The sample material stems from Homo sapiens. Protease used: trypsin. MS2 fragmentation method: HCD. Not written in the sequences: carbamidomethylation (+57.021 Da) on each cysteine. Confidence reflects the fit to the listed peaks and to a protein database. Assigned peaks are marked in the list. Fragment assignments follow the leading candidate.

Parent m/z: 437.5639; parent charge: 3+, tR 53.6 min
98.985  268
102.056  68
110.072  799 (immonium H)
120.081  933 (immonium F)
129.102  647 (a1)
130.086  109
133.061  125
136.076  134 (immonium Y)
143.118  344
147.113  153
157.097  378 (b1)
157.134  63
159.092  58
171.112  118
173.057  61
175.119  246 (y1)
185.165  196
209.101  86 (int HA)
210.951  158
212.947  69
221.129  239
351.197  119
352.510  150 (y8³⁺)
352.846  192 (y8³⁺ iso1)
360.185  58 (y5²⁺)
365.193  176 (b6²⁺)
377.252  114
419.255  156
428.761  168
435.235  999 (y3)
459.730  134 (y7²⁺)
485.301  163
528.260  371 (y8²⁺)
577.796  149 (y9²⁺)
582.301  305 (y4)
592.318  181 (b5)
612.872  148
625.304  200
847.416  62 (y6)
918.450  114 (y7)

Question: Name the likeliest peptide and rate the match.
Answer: (+43.01)-LVHAQHFPYR [99%]